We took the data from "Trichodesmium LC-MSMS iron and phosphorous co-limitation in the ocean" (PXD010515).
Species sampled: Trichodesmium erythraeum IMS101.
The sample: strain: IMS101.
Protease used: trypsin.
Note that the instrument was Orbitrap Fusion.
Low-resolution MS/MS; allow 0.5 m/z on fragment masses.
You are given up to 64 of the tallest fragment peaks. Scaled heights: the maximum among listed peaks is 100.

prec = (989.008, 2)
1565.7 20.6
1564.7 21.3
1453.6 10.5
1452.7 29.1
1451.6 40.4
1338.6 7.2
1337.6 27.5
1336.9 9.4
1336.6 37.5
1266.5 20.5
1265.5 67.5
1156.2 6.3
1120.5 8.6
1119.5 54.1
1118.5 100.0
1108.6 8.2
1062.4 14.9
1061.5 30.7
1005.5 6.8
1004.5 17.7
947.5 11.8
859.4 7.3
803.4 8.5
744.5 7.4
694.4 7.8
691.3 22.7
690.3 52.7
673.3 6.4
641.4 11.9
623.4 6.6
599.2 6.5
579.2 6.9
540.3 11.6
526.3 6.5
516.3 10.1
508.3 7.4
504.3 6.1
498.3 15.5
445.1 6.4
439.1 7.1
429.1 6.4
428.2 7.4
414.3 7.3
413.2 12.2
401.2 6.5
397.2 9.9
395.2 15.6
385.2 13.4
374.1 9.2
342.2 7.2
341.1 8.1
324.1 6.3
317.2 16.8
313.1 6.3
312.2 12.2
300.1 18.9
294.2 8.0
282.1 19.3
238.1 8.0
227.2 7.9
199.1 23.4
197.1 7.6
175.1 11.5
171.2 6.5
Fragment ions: a2+ at 171.2, y1+ at 175.1, b2+ at 199.1, b3-H2O+ at 282.1, b3+ at 300.1, y3+ at 317.2, a4+ at 385.2, b4-H2O+ at 395.2, b4+ at 413.2, y4-H2O+ at 428.2, a5+ at 498.3, b5-H2O+ at 508.3, b5+ at 526.3, b6-H2O+ at 623.4, b6+ at 641.4, y6-NH3+ at 673.3, y6+ at 690.3, y6+ iso1 at 691.3, b7-H2O+ at 694.4, y7+ at 803.4, b8+ at 859.4, y9+ at 947.5, y10+ at 1004.5, y10+ iso1 at 1005.5, y11+ at 1061.5, y11+ iso1 at 1062.4, y12+ at 1118.5, y12+ iso1 at 1119.5, y13+ at 1265.5, y13+ iso1 at 1266.5, y14+ at 1336.6, y15+ at 1451.6, y15+ iso1 at 1452.7, y16+ at 1564.7, y16+ iso1 at 1565.7
Call: TPTILDAFGGGGSIPFEAAR
Assignment confidence: 99%
Next best: n/a
PTMs: none
Formula: C89H137N23O28
Calculated mass: 1976.0003 Da
Intensity explained: 75%
Backbone bonds with an ion: 14 of 19
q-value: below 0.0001